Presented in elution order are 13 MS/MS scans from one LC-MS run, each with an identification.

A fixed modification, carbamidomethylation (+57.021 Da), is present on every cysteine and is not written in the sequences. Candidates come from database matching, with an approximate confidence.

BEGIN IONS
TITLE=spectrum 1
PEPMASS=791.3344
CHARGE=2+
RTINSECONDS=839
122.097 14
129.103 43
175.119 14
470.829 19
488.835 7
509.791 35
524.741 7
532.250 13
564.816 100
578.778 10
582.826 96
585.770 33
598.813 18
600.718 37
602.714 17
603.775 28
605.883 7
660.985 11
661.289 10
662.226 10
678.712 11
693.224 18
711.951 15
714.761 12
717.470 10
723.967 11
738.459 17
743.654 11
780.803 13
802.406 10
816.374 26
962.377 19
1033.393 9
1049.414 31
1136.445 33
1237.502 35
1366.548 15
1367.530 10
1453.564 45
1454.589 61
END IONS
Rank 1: KSETSSGDEEGNGER
Confidence: 0.99
Not ruled out: -
PTMs: none
Calculated mass: 1580.6550 Da
Matched intensity: 24%
Taxon: Arabidopsis thaliana
Neutral mass: 1580.654 Da
Stretches of unproven order: G7-E9, G11-E14
Ions assigned: 175.12 y1 | 532.25 y5 | 661.29 y6 | 962.38 y9 | 1033.39 b10-NH3 | 1049.41 y10 | 1136.45 y11 | 1237.50 y12 | 1366.55 y13 | 1453.56 y14

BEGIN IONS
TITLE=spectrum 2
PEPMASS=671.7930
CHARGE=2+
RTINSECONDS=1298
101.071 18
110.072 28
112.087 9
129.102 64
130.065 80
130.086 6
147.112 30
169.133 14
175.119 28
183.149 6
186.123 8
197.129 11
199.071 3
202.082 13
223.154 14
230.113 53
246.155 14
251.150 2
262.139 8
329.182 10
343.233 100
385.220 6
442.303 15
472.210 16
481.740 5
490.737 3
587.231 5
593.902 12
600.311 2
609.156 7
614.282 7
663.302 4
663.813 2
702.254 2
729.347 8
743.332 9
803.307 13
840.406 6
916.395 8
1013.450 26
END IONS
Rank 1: SNQPLTDDHCR
Confidence: 0.99
Not ruled out: -
PTMs: only the fixed ones
Calculated mass: 1341.5732 Da
Matched intensity: 24%
Neutral mass: 1341.571 Da
Stretches of unproven order: S1-N2, H9-C10
Ions assigned: 101.07 imm Q | 110.07 imm H | 112.09 imm R-NH3 | 175.12 y1 | 202.08 b2 | 472.21 y3 | 587.23 y4 | 702.25 y5 | 803.31 y6 | 916.40 y7 | 1013.45 y8
Apparently also in the isolation window: RIDNDEPAGEAR [z=2] - 246.16 y2 | 385.22 b3 | 600.31 y6 | 729.35 y7 | 743.33 b6

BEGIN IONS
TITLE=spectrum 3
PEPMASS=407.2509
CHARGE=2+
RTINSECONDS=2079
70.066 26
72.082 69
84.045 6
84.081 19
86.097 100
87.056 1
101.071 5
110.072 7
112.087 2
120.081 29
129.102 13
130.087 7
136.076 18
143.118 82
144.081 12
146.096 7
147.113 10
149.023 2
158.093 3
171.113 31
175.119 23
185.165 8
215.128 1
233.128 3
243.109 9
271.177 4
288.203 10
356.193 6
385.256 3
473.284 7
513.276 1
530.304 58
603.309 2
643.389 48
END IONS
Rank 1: AVLGGQIR
Confidence: 0.99
Not ruled out: -
PTMs: none
Calculated mass: 812.4868 Da
Matched intensity: 73%
Neutral mass: 812.487 Da
Stretches of unproven order: A1-V2, G5-Q6
Ions assigned: 72.08 imm V | 84.05 imm Q-NH3 | 86.10 imm L/I | 101.07 imm Q | 112.09 imm R-NH3 | 143.12 a2 | 158.09 y1-NH3 | 171.11 b2 | 175.12 y1 | 243.11 int(GGQ) | 271.18 y2-NH3 | 288.20 y2 | 356.19 int(LGGQ) | 473.28 y4 | 513.28 y5-NH3 | 530.30 y5 | 643.39 y6

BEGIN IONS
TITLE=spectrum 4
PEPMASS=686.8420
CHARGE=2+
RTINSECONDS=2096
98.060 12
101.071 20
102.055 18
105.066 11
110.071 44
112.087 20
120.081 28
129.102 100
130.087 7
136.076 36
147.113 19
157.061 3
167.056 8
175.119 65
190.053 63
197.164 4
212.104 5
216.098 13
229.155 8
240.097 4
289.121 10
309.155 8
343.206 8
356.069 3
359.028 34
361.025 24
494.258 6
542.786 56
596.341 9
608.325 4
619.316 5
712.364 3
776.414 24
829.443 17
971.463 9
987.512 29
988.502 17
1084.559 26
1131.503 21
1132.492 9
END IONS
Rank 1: (+42.01)-M(+15.99)VPPNPAHQPAR
Confidence: 0.99
Not ruled out: -
PTMs: acetylation on the N-terminus and oxidation on M1
Calculated mass: 1371.6718 Da
Matched intensity: 48%
Taxon: Arabidopsis thaliana
Neutral mass: 1371.669 Da
Stretches of unproven order: P4-N5, P6-A7, H8-Q9, P10-A11
Ions assigned: 101.07 imm Q | 110.07 imm H | 112.09 imm R-NH3 | 175.12 y1 | 190.05 b1 | 212.10 int(PN) | 289.12 b2 | 309.16 int(PPN) | 343.21 y3 | 494.26 y9++ | 542.79 y10++ | 608.33 y5 | 776.41 y7 | 987.51 y9 | 1084.56 y10

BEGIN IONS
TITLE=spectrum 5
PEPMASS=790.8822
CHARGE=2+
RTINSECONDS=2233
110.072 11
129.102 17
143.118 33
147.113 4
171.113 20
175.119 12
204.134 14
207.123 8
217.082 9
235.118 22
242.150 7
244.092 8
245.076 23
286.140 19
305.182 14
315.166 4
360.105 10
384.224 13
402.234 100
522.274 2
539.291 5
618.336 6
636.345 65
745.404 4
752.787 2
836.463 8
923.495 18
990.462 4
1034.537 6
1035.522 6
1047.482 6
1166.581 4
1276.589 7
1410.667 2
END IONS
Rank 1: GLDEDQSSIPHPTGK
Confidence: 0.99
Not ruled out: -
PTMs: none
Calculated mass: 1579.7478 Da
Matched intensity: 89%
Neutral mass: 1579.750 Da
Stretches of unproven order: G1-L2, D5-Q6, S8-I9
Ions assigned: 110.07 imm H | 129.10 y1-H2O | 143.12 a2 | 147.11 y1 | 171.11 b2 | 204.13 y2 | 207.12 int(PH-CO) | 217.08 int(DE-CO) | 235.12 int(PH) | 244.09 int(DQ) | 245.08 int(DE) | 286.14 b3 | 305.18 y3 | 360.11 int(DED) | 384.22 y4-H2O | 402.23 y4 | 539.29 y5 | 618.34 y6-H2O | 636.35 y6 | 836.46 y8 | 923.50 y9 | 1166.58 y11 | 1276.59 b12

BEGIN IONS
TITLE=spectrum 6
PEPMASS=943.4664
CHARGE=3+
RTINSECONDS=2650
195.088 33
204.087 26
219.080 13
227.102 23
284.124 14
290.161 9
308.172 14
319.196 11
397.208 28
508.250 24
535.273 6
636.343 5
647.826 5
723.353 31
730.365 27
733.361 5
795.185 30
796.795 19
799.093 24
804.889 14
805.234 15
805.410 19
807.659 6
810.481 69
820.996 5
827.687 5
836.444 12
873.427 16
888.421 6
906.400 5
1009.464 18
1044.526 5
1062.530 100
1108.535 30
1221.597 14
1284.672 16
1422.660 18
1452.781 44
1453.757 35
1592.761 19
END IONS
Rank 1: HGLAEKDEEVKGLSDSAPEISTSETAK
Confidence: 0.99
Not ruled out: -
PTMs: none
Calculated mass: 2827.3723 Da
Matched intensity: 46%
Neutral mass: 2827.377 Da
Stretches of unproven order: H1-G2, A4-E5, D7-E9, G12-L13, S14-D15, S16-A17, P18-E19, S21-T22, S23-E24, T25-K27
Ions assigned: 195.09 b2 | 227.10 int(PE) | 290.16 b3-H2O | 308.17 b3 | 319.20 y3 | 508.25 b5 | 535.27 y5 | 636.34 b6 | 723.35 y7 | 733.36 b7-H2O | 804.89 b15++ | 836.44 y8 | 1009.46 b9 | 1044.53 y10-H2O | 1062.53 y10 | 1108.54 b10 | 1422.66 y14 | 1592.76 y16

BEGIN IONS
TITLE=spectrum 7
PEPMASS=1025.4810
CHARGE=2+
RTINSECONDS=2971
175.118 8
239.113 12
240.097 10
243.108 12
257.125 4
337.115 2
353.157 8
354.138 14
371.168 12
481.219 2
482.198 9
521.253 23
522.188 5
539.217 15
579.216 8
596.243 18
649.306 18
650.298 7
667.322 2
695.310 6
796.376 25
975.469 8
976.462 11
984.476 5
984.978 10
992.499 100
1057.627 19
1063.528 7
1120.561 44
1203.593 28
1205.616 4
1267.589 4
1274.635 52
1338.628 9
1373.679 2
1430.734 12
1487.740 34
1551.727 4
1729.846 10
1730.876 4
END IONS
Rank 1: QQNQGGVAM(+15.99)GAPVFQGGMTR
Confidence: 0.99
Not ruled out: -
PTMs: oxidation on M9
Calculated mass: 2048.9520 Da
Matched intensity: 84%
Neutral mass: 2048.947 Da
Stretches of unproven order: G5-V7, P12-V13, G16-T19
Ions assigned: 175.12 y1 | 239.11 b2-H2O | 240.10 b2-NH3 | 243.11 int(QN) | 257.13 b2 | 353.16 b3-H2O | 354.14 b3-NH3 | 371.17 b3 | 481.22 b4-H2O | 482.20 b4-NH3 | 521.25 y5 | 539.22 b5-NH3 | 596.24 b6-NH3 | 649.31 y6 | 695.31 b7-NH3 | 796.38 y7 | 975.47 y9-NH3 | 992.50 y9 | 1063.53 y10 | 1120.56 y11 | 1203.59 y12-CH4SO | 1267.59 y12 | 1274.64 y13-CH4SO | 1338.63 y13 | 1487.74 y16-CH4SO | 1551.73 y16 | 1729.85 y18-CH4SO

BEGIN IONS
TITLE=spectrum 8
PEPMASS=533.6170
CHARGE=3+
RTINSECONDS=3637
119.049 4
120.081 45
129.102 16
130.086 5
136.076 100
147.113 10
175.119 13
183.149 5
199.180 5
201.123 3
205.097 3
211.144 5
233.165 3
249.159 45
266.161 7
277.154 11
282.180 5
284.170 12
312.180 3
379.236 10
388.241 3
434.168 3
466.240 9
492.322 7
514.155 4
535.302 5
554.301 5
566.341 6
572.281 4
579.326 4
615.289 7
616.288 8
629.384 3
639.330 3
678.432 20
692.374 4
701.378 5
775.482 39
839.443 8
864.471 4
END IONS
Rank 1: YLFGDNNPPLALHK
Confidence: 0.90
Not ruled out: -
PTMs: none
Calculated mass: 1597.8253 Da
Matched intensity: 75%
Neutral mass: 1597.829 Da
Stretches of unproven order: Y1-L2, F3-N7, P9-L12
Ions assigned: 120.08 imm F | 129.10 y1-H2O | 130.09 y1-NH3 | 136.08 imm Y | 147.11 y1 | 183.15 int(PL-CO) | 205.10 int(FG) | 211.14 int(PL) | 249.16 a2 | 266.16 y2-H2O | 277.15 b2 | 282.18 int(PLA) | 284.17 y2 | 379.24 int(PPLA) | 388.24 y7++ | 434.17 int(FGDN) | 678.43 y6 | 775.48 y7

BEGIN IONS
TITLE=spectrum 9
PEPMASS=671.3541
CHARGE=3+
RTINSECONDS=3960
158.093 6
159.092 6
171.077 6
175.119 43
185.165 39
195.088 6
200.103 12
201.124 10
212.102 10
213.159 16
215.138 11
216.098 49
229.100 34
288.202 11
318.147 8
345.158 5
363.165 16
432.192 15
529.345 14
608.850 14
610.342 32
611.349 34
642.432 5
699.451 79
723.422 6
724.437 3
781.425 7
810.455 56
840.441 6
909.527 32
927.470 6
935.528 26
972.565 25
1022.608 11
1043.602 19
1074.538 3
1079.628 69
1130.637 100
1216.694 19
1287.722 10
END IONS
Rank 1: TNFAQYAHGLVSLGHQLR
Confidence: 0.99
Not ruled out: -
PTMs: none
Calculated mass: 2011.0388 Da
Matched intensity: 53%
Neutral mass: 2011.040 Da
Stretches of unproven order: T1-N2, A4-Y6, G14-Q16
Ions assigned: 158.09 y1-NH3 | 175.12 y1 | 185.17 int(LV-CO) | 195.09 int(HG) | 200.10 int(AQ) | 201.12 int(SL) | 213.16 int(LV) | 216.10 b2 | 288.20 y2 | 345.16 b3-H2O | 363.17 b3 | 608.85 y11++ | 610.34 y5 | 723.42 y6 | 781.43 y14-NH3++ | 810.46 y7 | 909.53 y8 | 1022.61 y9 | 1079.63 y10 | 1216.69 y11 | 1287.72 y12

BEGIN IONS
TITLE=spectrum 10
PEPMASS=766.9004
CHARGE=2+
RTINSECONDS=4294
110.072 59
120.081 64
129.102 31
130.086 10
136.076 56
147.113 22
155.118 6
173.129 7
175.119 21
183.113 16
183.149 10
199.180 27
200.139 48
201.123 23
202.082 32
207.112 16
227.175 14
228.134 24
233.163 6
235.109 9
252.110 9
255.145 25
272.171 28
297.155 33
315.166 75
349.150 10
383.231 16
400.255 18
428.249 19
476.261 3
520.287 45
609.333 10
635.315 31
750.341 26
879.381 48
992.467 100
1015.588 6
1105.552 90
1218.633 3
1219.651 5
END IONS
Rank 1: LSNILLEDDFTPR
Confidence: 0.99
Not ruled out: -
PTMs: none
Calculated mass: 1531.7882 Da
Matched intensity: 74%
Taxon: Arabidopsis thaliana
Neutral mass: 1531.786 Da
Stretches of unproven order: L1-S2, F10-T11
Ions assigned: 120.08 imm F | 173.13 a2 | 175.12 y1 | 183.11 b2-H2O | 199.18 int(IL-CO) | 200.14 int(NI-CO) | 201.12 b2 | 202.08 int(SN) | 227.18 int(IL) | 228.13 int(NI) | 255.15 y2-NH3 | 272.17 y2 | 297.16 b3-H2O | 315.17 b3 | 400.26 a4 | 428.25 b4 | 520.29 y4 | 635.32 y5 | 750.34 y6 | 879.38 y7 | 992.47 y8 | 1105.55 y9 | 1218.63 y10

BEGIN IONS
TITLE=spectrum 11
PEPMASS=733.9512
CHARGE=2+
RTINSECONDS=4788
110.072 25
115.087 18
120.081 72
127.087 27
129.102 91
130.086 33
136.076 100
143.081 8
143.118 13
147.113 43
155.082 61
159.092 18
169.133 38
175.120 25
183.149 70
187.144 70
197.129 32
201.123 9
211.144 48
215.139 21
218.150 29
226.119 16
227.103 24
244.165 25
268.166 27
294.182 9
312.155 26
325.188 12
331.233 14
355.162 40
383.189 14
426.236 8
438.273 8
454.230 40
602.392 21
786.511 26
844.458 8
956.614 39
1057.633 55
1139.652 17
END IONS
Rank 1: AAGPLTGLALGTIIAK
Confidence: 0.90
Not ruled out: -
PTMs: none
Calculated mass: 1465.8868 Da
Matched intensity: 26%
Neutral mass: 1465.888 Da
Stretches of unproven order: G3-T6, G7-L8, A9-L10, G11-I13
Ions assigned: 115.09 a2 | 129.10 y1-H2O | 130.09 y1-NH3 | 143.08 b2 | 147.11 y1 | 201.12 y2-NH3 | 218.15 y2 | 331.23 y3 | 602.39 y6 | 786.51 y8 | 956.61 y10

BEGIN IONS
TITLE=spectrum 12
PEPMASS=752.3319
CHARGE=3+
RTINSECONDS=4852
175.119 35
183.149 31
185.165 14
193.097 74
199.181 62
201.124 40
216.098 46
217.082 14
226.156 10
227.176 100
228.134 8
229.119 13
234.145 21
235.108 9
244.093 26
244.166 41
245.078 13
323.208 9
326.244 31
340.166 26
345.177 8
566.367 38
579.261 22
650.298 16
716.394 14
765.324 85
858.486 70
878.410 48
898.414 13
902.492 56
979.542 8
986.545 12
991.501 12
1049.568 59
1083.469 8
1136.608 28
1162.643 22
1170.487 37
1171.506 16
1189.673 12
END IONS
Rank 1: GTNEVDEEFQDLIDASEESK
Confidence: 0.90
Not ruled out: -
PTMs: none
Calculated mass: 2253.9761 Da
Matched intensity: 18%
Taxon: Arabidopsis thaliana
Neutral mass: 2253.974 Da
Stretches of unproven order: G1-D11, S16-E18, S19-K20
Ions assigned: 234.15 y2 | 345.18 y3-H2O | 579.26 y5 | 650.30 y6 | 765.32 y7 | 878.41 y8 | 991.50 y9

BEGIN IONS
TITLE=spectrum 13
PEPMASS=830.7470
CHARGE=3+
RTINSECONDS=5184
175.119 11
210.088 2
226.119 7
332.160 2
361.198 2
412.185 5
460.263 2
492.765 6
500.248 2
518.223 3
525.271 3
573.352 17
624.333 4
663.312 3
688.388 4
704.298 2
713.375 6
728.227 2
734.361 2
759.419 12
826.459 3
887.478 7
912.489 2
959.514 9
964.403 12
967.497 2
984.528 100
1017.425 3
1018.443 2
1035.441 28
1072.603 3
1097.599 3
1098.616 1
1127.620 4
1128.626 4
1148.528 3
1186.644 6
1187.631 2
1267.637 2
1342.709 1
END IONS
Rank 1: FPSPAYADDALGSTIPQADLVWR
Confidence: 0.99
Not ruled out: -
PTMs: none
Calculated mass: 2489.2227 Da
Matched intensity: 82%
Neutral mass: 2489.219 Da
Stretches of unproven order: F1-S3, P4-A5, G12-T14
Ions assigned: 175.12 y1 | 226.12 int(PQ) | 332.16 b3 | 361.20 y2 | 412.19 int(PQAD) | 460.26 y3 | 492.77 y8++ | 500.25 b5 | 518.22 int(PAYAD) | 573.35 y4 | 624.33 int(PQADLV) | 663.31 b6 | 688.39 y5 | 734.36 b7 | 759.42 y6 | 887.48 y7 | 964.40 b9 | 967.50 y8-NH3 | 984.53 y8 | 1017.43 b10-H2O | 1035.44 b10 | 1097.60 y9 | 1148.53 b11 | 1342.71 y12

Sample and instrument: The origin of the sample is Arabidopsis thaliana. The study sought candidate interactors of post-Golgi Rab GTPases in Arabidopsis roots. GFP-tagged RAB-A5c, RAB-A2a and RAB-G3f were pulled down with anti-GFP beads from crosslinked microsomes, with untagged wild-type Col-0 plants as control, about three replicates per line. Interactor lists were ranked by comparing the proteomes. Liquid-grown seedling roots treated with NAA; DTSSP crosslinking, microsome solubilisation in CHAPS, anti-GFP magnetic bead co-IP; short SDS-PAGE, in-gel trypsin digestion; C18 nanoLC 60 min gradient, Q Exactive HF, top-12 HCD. Sample details: strain: Col-0; material: roots; treatment: naphthyl acetic acid; dose: 5 µM; time: 3 days after treatment (17 days growth); medium: 0.3x Murashige and Skoog, 1% sucrose, liquid; extract: anti-GFP co-immunoprecipitation of crosslinked microsomes. Proteolytic enzyme: trypsin.